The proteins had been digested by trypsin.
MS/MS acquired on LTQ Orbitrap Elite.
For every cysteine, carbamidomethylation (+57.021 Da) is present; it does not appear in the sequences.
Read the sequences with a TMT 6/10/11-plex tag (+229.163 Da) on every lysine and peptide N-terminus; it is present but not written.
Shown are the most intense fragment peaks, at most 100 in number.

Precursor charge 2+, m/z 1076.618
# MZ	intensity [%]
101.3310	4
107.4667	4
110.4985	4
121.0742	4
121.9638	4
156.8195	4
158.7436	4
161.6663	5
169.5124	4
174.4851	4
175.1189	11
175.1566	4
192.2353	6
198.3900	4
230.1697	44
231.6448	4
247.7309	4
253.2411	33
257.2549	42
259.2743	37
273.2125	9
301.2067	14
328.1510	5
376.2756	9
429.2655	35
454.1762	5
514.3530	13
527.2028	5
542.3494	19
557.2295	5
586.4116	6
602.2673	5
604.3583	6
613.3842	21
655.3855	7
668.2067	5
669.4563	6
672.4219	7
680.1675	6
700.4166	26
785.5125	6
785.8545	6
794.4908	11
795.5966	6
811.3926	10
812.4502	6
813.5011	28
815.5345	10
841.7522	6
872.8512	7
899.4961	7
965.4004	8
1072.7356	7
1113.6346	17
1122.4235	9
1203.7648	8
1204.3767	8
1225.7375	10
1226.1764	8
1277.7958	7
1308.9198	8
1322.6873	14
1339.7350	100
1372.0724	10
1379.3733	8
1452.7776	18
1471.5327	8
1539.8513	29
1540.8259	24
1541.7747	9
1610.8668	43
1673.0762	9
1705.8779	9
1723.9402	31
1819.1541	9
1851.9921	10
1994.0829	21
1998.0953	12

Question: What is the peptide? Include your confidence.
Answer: AQLASLPETLQNQLLQR
Confidence: 99%

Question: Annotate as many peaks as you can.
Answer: y11 1339.74, whole tag 230.17, y14 1610.87, b2 429.27, y15 1723.94, y13 1539.85, b6 813.50, b5 700.42, b4 613.38, b3 542.35, y9 1113.63, b1 301.21, y11-NH3 1322.69, a3 514.35, y1 175.12, a1 273.21, a5 672.42, y7 899.50, internal PET 328.15

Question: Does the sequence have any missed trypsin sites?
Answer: Count: 0.

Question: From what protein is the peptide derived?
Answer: RHD domain-containing protein (MGAL_10B092256A, A0A8B6BWC1), residues 505 to 521 (not unique: other genes encoding it, 2).

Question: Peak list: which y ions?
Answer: y1, y7, y9, y11, y13, y14 and y15.

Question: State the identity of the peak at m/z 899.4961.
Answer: That's y7 at m/z 899.4961, in other words the last 7 residues (QNQLLQR), charge 1+.